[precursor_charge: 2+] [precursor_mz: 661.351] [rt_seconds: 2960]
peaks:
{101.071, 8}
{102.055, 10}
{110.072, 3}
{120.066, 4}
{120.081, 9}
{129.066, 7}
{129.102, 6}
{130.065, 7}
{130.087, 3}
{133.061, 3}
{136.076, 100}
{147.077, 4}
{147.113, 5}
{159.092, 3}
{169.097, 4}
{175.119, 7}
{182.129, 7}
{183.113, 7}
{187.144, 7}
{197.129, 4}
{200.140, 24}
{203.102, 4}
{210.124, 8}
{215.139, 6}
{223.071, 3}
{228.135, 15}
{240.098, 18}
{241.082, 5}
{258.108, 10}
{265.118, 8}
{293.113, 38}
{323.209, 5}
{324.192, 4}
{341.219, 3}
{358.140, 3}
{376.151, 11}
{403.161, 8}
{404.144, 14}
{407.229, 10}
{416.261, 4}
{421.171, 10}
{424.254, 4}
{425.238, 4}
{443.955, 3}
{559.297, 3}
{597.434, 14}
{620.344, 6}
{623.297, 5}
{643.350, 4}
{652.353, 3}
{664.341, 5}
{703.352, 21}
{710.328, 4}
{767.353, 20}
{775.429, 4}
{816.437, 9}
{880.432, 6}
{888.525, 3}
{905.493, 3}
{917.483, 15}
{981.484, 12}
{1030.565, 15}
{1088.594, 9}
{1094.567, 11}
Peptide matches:
* QVITLGSPFGM[Oxidation]R (very strong)
Mods: oxidation on M11 | Calculated mass: 1320.6860 Da | Explained intensity: 36% | Bonds covered: 7 of 11 | Protein's organism: Mycobacterium tuberculosis | Measured neutral mass: 1320.687 Da | Order not shown by the fragments: Q1-V2, P8-M11
Peaks accounted for:
mz,ion
175.119,y1
623.297,y5
710.328,y6
767.353,y7
880.432,y8
981.484,y9
1094.567,y10
228.135,b2
341.219,b3
559.297,y5-CH4SO
703.352,y7-CH4SO
816.437,y8-CH4SO
917.483,y9-CH4SO
1030.565,y10-CH4SO
210.124,b2-H2O
323.209,b3-H2O
324.192,b3-NH3
424.254,b4-H2O
425.238,b4-NH3
101.071,a1
200.140,a2
120.081,F immonium

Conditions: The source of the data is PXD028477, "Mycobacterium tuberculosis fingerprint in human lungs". Species listed for the study: Homo sapiens and Mycobacterium tuberculosis H37Rv. The sample: material: exhaled breath condensate; extract: total protein, trypsin digest. The peptides come from proteins digested with trypsin. Measured on Q Exactive HF-X.